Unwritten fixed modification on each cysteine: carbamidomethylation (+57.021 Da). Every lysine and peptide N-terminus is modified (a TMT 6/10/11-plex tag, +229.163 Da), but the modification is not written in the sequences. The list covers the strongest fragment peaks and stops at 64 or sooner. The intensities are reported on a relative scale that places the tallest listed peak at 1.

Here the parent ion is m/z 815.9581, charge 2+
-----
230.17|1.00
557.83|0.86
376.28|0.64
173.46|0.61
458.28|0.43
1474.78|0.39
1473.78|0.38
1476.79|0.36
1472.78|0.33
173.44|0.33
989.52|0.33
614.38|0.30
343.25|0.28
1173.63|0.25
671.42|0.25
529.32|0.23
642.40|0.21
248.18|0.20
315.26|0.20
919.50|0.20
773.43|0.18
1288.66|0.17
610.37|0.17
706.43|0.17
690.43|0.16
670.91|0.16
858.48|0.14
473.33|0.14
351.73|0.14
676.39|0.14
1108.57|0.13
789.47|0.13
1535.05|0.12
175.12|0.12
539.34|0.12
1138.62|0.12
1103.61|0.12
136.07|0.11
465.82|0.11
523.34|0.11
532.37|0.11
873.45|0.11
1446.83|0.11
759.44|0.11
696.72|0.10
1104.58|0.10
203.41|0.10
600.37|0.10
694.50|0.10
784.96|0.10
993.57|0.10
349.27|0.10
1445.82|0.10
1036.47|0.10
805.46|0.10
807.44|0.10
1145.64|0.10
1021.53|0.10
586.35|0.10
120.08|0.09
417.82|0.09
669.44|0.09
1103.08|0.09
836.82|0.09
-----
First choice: IDAISEYSFK (confident)
Mods: only the fixed ones
Formula: C70[13C]8H121N13[15N]2O22
Backbone bonds with an ion: 8 of 9
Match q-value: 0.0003
Measured neutral mass: 1629.902 Da
Interpreted peaks: 120.08 = F immonium; 136.07 = Y immonium; 230.17 = tag ion; 315.26 = a1; 343.25 = b1; 376.28 = y1; 458.28 = b2; 523.34 = y2; 529.32 = b3; 610.37 = y3; 642.40 = b4; 773.43 = y4; 807.44 = prec-NH3 2+; 858.48 = b6; 989.52 = y6; 1021.53 = b7; 1108.57 = b8; 1173.63 = y8; 1288.66 = y9

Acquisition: This one is from Arabidopsis thaliana. Sample conditions: material: seedling. Peptides were generated by digestion with trypsin. Acquired on Q Exactive with HCD.